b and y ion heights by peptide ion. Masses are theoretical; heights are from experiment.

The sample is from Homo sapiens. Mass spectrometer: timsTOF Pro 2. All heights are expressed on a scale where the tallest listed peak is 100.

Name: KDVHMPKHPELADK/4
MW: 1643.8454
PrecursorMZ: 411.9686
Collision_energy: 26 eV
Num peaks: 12
333.177 65 y3
336.682 63 y6^2
446.261 72 y4
480.257 78 b4
517.785 87 y9^2
575.304 92 y5
583.305 74 y10^2
611.297 42 b5
672.356 90 y6
708.350 48 b6
809.415 100 y7
937.510 18 y8

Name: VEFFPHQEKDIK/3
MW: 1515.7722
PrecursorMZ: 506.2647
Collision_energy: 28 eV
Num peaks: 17
229.118 3 b2
260.197 38 y2
375.224 26 y3
376.187 32 b3
449.243 51 y7^2
497.769 100 y8^2
503.319 27 y4
523.255 45 b4
571.304 17 y9^2
632.361 27 y5
644.838 56 y10^2
709.359 69 y11^2
760.420 23 y6
885.425 26 b7
897.479 35 y7
994.532 18 y8
1142.563 12 b9

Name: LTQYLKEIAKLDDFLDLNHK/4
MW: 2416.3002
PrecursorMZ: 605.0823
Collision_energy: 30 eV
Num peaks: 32
215.139 32 b2
284.172 36 y2
313.666 58 y5^2
343.198 47 b3
398.215 14 y3
501.256 42 y8^2
506.261 49 b4
511.299 26 y4
615.312 17 y10^2
619.345 43 b5
626.326 100 y5
679.359 36 y11^2
708.909 67 b12^2
714.878 50 y12^2
739.410 20 y6
747.440 29 b6
766.422 49 b13^2
771.420 13 y13^2
835.941 50 y14^2
839.956 39 b14^2
876.483 23 b7
886.478 52 y7
896.498 29 b15^2
899.989 48 y15^2
954.012 40 b16^2
956.531 50 y16^2
989.567 32 b8
1001.505 32 y8
1038.062 38 y17^2
1060.604 21 b9
1116.532 19 y9
1357.711 26 y11

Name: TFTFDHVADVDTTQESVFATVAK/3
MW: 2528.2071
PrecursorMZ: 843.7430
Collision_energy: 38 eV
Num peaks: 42
218.150 72 y2
317.218 65 y3
350.171 65 b3
368.224 63 y7^2
418.266 68 y4
489.303 24 y5
517.733 67 b9^2
540.290 49 y10^2
567.267 87 b10^2
590.814 60 y11^2
612.266 6 b5
624.780 49 b11^2
636.372 48 y6
641.338 40 y12^2
675.304 46 b12^2
698.851 80 y13^2
725.828 49 b13^2
735.440 36 y7
748.386 35 y14^2
789.857 16 b14^2
805.899 100 y15^2
822.472 87 y8
848.394 31 b7
854.378 80 b15^2
897.894 32 b16^2
919.431 27 b8
951.515 70 y9
959.481 75 y18^2
1020.963 39 b18^2
1034.458 81 b9
1056.481 45 b19^2
1079.573 32 y10
1090.529 65 y20^2
1133.526 55 b10
1141.053 57 y21^2
1156.540 38 b21^2
1180.621 47 y11
1248.553 29 b11
1281.668 38 y12
1349.601 24 b12
1396.695 41 y13
1450.649 14 b13

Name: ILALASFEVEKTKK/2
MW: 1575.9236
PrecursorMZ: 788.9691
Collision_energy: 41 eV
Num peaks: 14
227.175 100 b2
275.208 75 y2
298.213 63 b3
376.255 27 y3
411.297 74 b4
732.461 53 y6
845.477 54 b8
861.504 36 y7
1008.572 54 y8
1095.604 46 y9
1166.642 86 y10
1279.726 40 y11
1350.763 28 y12
1463.847 30 y13